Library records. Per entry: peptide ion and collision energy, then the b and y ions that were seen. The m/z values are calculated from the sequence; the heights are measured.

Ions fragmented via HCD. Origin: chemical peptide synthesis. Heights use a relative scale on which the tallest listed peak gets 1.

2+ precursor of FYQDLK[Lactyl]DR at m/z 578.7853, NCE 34
175.119 ... 0.29 y(1) / 290.146 ... 0.14 y(2) / 302.177 ... 0.02 y(4)^2+ / 311.139 ... 0.11 b(2) / 423.719 ... 0.01 y(6)^2+ / 439.198 ... 0.02 b(3) / 490.262 ... 0.26 y(3) / 505.251 ... 0.01 y(7)^2+
554.225 ... 0.02 b(4) / 603.346 ... 0.46 y(4) / 718.373 ... 0.73 y(5) / 846.432 ... 1.00 y(6) / 1009.495 ... 0.25 y(7)

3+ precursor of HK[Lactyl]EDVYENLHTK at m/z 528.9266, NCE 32
147.113 ... 0.26 y(1) / 193.113 ... 0.03 y(3)^2+ / 234.116 ... 0.02 b(3)^2+ / 248.160 ... 0.26 y(2) / 249.655 ... 0.01 y(4)^2+ / 291.630 ... 0.24 b(4)^2+ / 306.677 ... 0.02 y(5)^2+ / 338.182 ... 0.30 b(2)
341.164 ... 0.01 b(5)^2+ / 371.198 ... 0.09 y(6)^2+ / 385.219 ... 0.31 y(3) / 452.730 ... 0.09 y(7)^2+ / 467.225 ... 0.14 b(3) / 487.217 ... 0.04 b(7)^2+ / 498.303 ... 0.10 y(4) / 502.264 ... 0.01 y(8)^2+
582.252 ... 0.84 b(4) / 600.780 ... 0.01 b(9)^2+ / 612.346 ... 0.36 y(5) / 624.299 ... 0.01 y(10)^2+ / 669.310 ... 0.02 b(10)^2+ / 681.320 ... 1.00 b(5) / 719.833 ... 0.01 b(11)^2+ / 741.389 ... 0.42 y(6)
904.452 ... 0.29 y(7) / 973.426 ... 0.04 b(7) / 1003.521 ... 0.01 y(8) / 1087.469 ... 0.05 b(8) / 1200.553 ... 0.02 b(9)

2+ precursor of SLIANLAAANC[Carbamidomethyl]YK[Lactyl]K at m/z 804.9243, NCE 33
147.113 ... 0.30 y(1) / 201.123 ... 1.00 b(2) / 314.207 ... 0.65 b(3) / 347.229 ... 0.46 y(2) / 385.245 ... 0.17 b(4) / 499.287 ... 0.16 b(5) / 510.292 ... 0.33 y(3) / 555.784 ... 0.14 y(9)^2+
612.372 ... 0.16 b(6)

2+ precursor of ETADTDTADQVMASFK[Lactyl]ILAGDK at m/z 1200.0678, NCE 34
147.113 ... 0.17 y(1) / 231.098 ... 0.12 b(2) / 262.140 ... 0.14 y(2) / 302.135 ... 0.05 b(3) / 319.161 ... 0.48 y(3) / 390.198 ... 0.76 y(4) / 417.162 ... 0.07 b(4) / 503.282 ... 1.00 y(5)
518.209 ... 0.07 b(5) / 616.366 ... 0.55 y(6) / 633.236 ... 0.05 b(6) / 734.284 ... 0.05 b(7) / 805.321 ... 0.07 b(8) / 816.483 ... 0.29 y(7) / 920.348 ... 0.04 b(9) / 941.467 ... 0.03 y(17)^2+
963.551 ... 0.21 y(8) / 1048.406 ... 0.07 b(10) / 1050.583 ... 0.45 y(9) / 1121.620 ... 0.41 y(10) / 1147.475 ... 0.03 b(11) / 1252.661 ... 0.74 y(11) / 1351.729 ... 0.25 y(12) / 1479.788 ... 0.10 y(13)
1594.815 ... 0.23 y(14) / 1665.852 ... 0.11 y(15) / 1766.899 ... 0.05 y(16)

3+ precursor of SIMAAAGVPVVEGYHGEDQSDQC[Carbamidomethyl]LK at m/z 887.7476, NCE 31
147.113 ... 0.12 y(1) / 201.123 ... 0.55 b(2) / 260.197 ... 0.11 y(2) / 332.160 ... 0.29 y(5)^2+ / 332.164 ... 0.29 b(3) / 403.201 ... 0.22 b(4) / 420.228 ... 0.08 y(3) / 474.238 ... 0.08 b(5)
545.275 ... 0.02 b(6) / 548.286 ... 0.10 y(4) / 602.297 ... 0.09 b(7) / 658.780 ... 0.04 y(11)^2+ / 663.313 ... 0.01 y(5) / 701.365 ... 0.01 b(8) / 750.345 ... 0.04 y(6) / 768.823 ... 0.01 y(13)^2+
770.385 ... 0.01 b(16)^2+ / 833.344 ... 0.07 y(14)^2+ / 878.404 ... 0.12 y(7) / 882.878 ... 0.08 y(15)^2+ / 892.420 ... 0.01 b(18)^2+ / 932.413 ... 0.02 y(16)^2+ / 980.939 ... 1.00 y(17)^2+ / 993.431 ... 0.06 y(8)
999.965 ... 0.01 b(20)^2+ / 1030.473 ... 0.07 y(18)^2+ / 1057.478 ... 0.01 b(21)^2+ / 1058.984 ... 0.34 y(19)^2+ / 1094.502 ... 0.20 y(20)^2+ / 1121.508 ... 0.02 b(22)^2+ / 1122.473 ... 0.03 y(9) / 1130.021 ... 0.07 y(21)^2+
1165.540 ... 0.06 y(22)^2+ / 1179.495 ... 0.20 y(10) / 1231.060 ... 0.05 y(23)^2+ / 1316.554 ... 0.12 y(11) / 1479.617 ... 0.04 y(12) / 1536.638 ... 0.11 y(13) / 1539.762 ... 0.01 b(16) / 1665.681 ... 0.06 y(14)
1764.749 ... 0.02 y(15) / 1863.818 ... 0.01 y(16) / 1960.870 ... 0.06 y(17)

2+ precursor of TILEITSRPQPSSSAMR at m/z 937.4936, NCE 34
175.119 ... 1.00 y(1) / 215.139 ... 0.30 b(2) / 328.223 ... 0.13 b(3) / 457.266 ... 0.09 b(4) / 570.350 ... 0.03 b(5) / 758.429 ... 0.02 b(7)

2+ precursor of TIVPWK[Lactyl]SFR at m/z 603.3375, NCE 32
175.119 ... 0.11 y(1) / 215.139 ... 0.86 b(2) / 314.207 ... 0.07 b(3) / 322.187 ... 0.02 y(2) / 398.211 ... 0.06 y(5)^2+ / 409.219 ... 0.05 y(3) / 446.737 ... 0.60 y(6)^2+ / 496.272 ... 0.05 y(7)^2+
516.282 ... 0.01 b(8)^2+ / 597.340 ... 0.01 b(5) / 609.336 ... 0.11 y(4) / 795.415 ... 0.12 y(5) / 797.456 ... 0.01 b(6) / 884.488 ... 0.01 b(7) / 892.468 ... 1.00 y(6) / 991.536 ... 0.23 y(7)
1104.620 ... 0.01 y(8)

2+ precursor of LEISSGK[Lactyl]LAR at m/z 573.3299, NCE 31
175.119 ... 0.11 y(1) / 243.134 ... 1.00 b(2) / 246.156 ... 0.09 y(2) / 308.692 ... 0.01 y(5)^2+ / 352.208 ... 0.03 y(6)^2+ / 356.218 ... 0.06 b(3) / 359.240 ... 0.07 y(3) / 395.725 ... 0.01 y(7)^2+
443.250 ... 0.03 b(4) / 452.267 ... 0.03 y(8)^2+ / 559.356 ... 0.03 y(4) / 587.304 ... 0.01 b(6) / 616.378 ... 0.24 y(5) / 703.410 ... 0.36 y(6) / 787.420 ... 0.01 b(7) / 790.442 ... 0.98 y(7)
900.504 ... 0.01 b(8) / 903.526 ... 0.75 y(8) / 1032.568 ... 0.14 y(9)

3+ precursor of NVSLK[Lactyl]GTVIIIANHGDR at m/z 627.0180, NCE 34
175.119 ... 0.47 y(1) / 214.119 ... 0.63 b(2) / 347.167 ... 0.11 y(3) / 391.699 ... 0.10 y(7)^2+ / 414.235 ... 0.04 b(4) / 448.241 ... 0.08 y(8)^2+ / 484.226 ... 0.13 y(4) / 504.783 ... 0.05 y(9)^2+
598.269 ... 0.26 y(5) / 633.352 ... 0.17 y(12)^2+ / 669.306 ... 0.70 y(6) / 733.410 ... 0.17 y(13)^2+ / 782.390 ... 0.88 y(7) / 833.468 ... 0.07 y(15)^2+ / 895.474 ... 1.00 y(8) / 1008.559 ... 0.90 y(9)
1107.627 ... 0.31 y(10) / 1208.675 ... 0.18 y(11) / 1265.696 ... 0.63 y(12) / 1465.812 ... 0.07 y(13)